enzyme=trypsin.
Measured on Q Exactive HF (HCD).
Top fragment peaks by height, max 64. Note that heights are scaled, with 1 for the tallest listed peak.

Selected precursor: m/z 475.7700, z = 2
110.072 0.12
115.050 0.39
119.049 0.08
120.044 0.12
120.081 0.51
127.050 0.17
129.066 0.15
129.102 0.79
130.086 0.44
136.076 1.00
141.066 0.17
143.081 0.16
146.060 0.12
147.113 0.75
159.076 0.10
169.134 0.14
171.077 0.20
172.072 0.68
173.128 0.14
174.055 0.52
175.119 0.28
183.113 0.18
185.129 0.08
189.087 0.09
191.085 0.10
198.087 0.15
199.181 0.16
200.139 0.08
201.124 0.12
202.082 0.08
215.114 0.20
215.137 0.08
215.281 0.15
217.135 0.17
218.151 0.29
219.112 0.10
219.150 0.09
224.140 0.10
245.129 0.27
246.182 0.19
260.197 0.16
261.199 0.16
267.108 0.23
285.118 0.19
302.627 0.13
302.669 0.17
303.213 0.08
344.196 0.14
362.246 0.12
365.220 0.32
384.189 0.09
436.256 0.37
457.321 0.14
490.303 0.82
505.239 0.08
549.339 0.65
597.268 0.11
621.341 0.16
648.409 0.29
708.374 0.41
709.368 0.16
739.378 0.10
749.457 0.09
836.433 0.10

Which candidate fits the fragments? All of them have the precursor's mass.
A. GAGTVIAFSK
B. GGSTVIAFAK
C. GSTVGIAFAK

Option B: GGSTVIAFAK. Totals of matched b and y ions: 2 for A, 9 for B and 5 for C.

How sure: very high
Fragment matches:
y1 147.113
y2 218.151
y3 365.220
y4 436.256
y5 549.339
y6 648.409
y7 749.457
b2 115.050
b3 202.082
y1-H2O 129.102
y1-NH3 130.086
y2-H2O 200.139
y2-NH3 201.124
b4-H2O 285.118
b5-H2O 384.189
F immonium 120.081